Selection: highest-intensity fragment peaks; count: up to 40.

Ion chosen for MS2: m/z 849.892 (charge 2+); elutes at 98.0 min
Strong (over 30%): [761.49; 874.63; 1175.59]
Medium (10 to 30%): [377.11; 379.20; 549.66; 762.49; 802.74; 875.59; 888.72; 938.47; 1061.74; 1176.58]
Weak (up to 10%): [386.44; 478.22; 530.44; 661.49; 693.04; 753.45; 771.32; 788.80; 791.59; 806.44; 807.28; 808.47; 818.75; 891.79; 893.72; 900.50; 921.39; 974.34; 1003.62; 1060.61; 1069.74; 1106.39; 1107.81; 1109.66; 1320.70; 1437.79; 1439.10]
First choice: FNDFDGELPDAVFGR (secure, 99%)
Chemical formula: C77H107N19O25
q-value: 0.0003
Neutral mass: 1697.769 Da
Peak assignments: y3 = 379.20, y4 = 478.22, y5 = 549.66, y7 = 761.49, y8 = 874.63, y9 = 1003.62, y10 = 1060.61, y11 = 1175.59, y13 = 1437.79, b3 = 377.11, b8 = 938.47, b12 = 1320.70, b8-NH3 = 921.39, y7 M+1 = 762.49, y8 M+1 = 875.59, y11 M+1 = 1176.58

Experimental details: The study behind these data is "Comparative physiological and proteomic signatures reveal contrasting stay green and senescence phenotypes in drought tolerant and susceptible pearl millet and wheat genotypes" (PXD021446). Organisms in this study: Triticum aestivum and [Pennisetum] glaucum subsp. monodii. Experimental condition: extract: total protein, SDS-PAGE pre-fractionated, in-gel tryptic digest. Proteolysis: trypsin. Fragment spectra were generated by CID and measured on LTQ Orbitrap Elite. Fragments were measured at unit resolution, so match them within 0.5 m/z.